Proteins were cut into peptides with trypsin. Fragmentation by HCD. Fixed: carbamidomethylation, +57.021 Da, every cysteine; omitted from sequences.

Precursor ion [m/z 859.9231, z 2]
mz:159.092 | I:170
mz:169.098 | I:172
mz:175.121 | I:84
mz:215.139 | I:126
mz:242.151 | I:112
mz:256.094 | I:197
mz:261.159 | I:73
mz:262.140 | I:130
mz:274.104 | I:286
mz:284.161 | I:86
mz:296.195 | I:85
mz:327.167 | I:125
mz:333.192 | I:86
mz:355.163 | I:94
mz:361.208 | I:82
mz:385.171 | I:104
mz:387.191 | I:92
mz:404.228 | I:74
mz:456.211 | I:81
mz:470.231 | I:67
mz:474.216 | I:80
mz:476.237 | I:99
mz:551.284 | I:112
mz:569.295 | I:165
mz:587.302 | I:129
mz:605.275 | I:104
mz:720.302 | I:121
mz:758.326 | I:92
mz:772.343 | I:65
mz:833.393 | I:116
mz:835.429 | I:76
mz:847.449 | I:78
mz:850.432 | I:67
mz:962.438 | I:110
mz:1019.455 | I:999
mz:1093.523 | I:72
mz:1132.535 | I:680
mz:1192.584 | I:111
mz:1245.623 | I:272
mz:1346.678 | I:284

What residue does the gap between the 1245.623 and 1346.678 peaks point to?
They sit 101.055 apart, and that matches threonine (T) (residue mass 101.048).

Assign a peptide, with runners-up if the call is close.
GDTVTLIGEIDEDVDK [0.99]

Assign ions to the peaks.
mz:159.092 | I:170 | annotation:unassigned
mz:169.098 | I:172 | annotation:unassigned
mz:175.121 | I:84 | annotation:unassigned
mz:215.139 | I:126 | annotation:int. TL
mz:242.151 | I:112 | annotation:unassigned
mz:256.094 | I:197 | annotation:b_3-H2O
mz:261.159 | I:73 | annotation:unassigned
mz:262.140 | I:130 | annotation:y_2
mz:274.104 | I:286 | annotation:b_3
mz:284.161 | I:86 | annotation:unassigned
mz:296.195 | I:85 | annotation:unassigned
mz:327.167 | I:125 | annotation:unassigned
mz:333.192 | I:86 | annotation:unassigned
mz:355.163 | I:94 | annotation:b_4-H2O
mz:361.208 | I:82 | annotation:y_3
mz:385.171 | I:104 | annotation:unassigned
mz:387.191 | I:92 | annotation:unassigned
mz:404.228 | I:74 | annotation:unassigned
mz:456.211 | I:81 | annotation:b_5-H2O
mz:470.231 | I:67 | annotation:unassigned
mz:474.216 | I:80 | annotation:b_5
mz:476.237 | I:99 | annotation:y_4
mz:551.284 | I:112 | annotation:unassigned
mz:569.295 | I:165 | annotation:b_6-H2O
mz:587.302 | I:129 | annotation:b_6
mz:605.275 | I:104 | annotation:y_5
mz:720.302 | I:121 | annotation:y_6
mz:758.326 | I:92 | annotation:unassigned
mz:772.343 | I:65 | annotation:unassigned
mz:833.393 | I:116 | annotation:y_7
mz:835.429 | I:76 | annotation:unassigned
mz:847.449 | I:78 | annotation:unassigned
mz:850.432 | I:67 | annotation:unassigned
mz:962.438 | I:110 | annotation:y_8
mz:1019.455 | I:999 | annotation:y_9
mz:1093.523 | I:72 | annotation:unassigned
mz:1132.535 | I:680 | annotation:y_10
mz:1192.584 | I:111 | annotation:unassigned
mz:1245.623 | I:272 | annotation:y_11
mz:1346.678 | I:284 | annotation:y_12

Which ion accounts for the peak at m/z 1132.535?
You are looking at y_10 at m/z 1132.535, which corresponds to the last 10 residues (IGEIDEDVDK), charge 1+.